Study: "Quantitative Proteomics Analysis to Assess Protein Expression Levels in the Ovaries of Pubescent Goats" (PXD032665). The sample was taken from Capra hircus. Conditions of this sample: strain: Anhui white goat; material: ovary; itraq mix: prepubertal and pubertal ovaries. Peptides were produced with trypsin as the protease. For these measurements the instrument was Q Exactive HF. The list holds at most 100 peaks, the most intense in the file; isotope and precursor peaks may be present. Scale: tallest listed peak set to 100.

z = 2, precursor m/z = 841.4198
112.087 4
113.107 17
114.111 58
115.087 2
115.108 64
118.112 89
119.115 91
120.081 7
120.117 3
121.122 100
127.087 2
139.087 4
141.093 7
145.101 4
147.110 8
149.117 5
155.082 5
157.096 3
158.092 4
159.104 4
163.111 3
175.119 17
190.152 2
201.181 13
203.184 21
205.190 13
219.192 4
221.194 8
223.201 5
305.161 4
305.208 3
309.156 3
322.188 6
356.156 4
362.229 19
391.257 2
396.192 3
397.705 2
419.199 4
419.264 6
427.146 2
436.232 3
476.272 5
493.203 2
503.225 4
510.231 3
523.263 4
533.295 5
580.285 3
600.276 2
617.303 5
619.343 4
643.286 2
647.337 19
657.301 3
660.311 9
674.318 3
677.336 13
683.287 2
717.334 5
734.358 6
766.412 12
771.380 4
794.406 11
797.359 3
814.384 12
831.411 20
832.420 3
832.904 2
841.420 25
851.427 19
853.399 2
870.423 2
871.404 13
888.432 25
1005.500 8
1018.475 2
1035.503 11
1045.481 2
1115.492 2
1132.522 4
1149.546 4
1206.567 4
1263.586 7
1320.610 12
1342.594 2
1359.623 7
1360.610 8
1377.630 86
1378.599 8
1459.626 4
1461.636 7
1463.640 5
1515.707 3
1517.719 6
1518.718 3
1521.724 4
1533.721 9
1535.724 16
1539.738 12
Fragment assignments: y1 +R (175.119); y2 +F (322.188); y3 +N (436.232); y4 +S (523.263); y5 +G (580.285); y6 +P (677.336); y7 +G (734.358); y8 +P (831.411); y9 +G (888.432); y10 +F (1035.503); y11 +N (1149.546); y12 +G (1206.567); y13 +G (1263.586); y14 +G (1320.610); b3 +(itraq8)-GGG (476.272); b4 +G (533.295); b5 +N (647.337); b6 +F (794.406); b7 +G (851.427); b9 +PG (1005.500); y1-NH3 (158.092); y2-NH3 (305.161); y3-NH3 (419.199); y6-NH3 (660.311); y7-NH3 (717.334); y8-NH3 (814.384); y9-H2O (870.423); y9-NH3 (871.404); y10-NH3 (1018.475); y11-NH3 (1132.522); a2 (391.257); a5 (619.343); a6 (766.412); precursor-NH3++ (832.904); precursor++ (841.420); internal GP-CO (127.087); internal GP (155.082); internal GPGP (309.156); internal PGSN (356.156); internal PGSNF (503.225); internal PGPGSN (510.231); Imm-R-NH3 (112.087); tag reporter (113.107); tag reporter (114.111); tag reporter (115.108); tag reporter (118.112); tag reporter (119.115); tag reporter (120.117); tag reporter (121.122); y8 M+1 (832.420)
Candidate: (itraq8)-GGGGNFGPGPGSNFR
P(correct): 0.99
PTMs: an iTRAQ 8-plex tag on the N-terminus
Formula: C66[13C]7H108N23[15N]O22
Theoretical neutral mass: 1680.8275 Da
Error: -1.5 ppm
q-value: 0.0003
Measured neutral mass: 1680.825 Da
Order taken from the database: none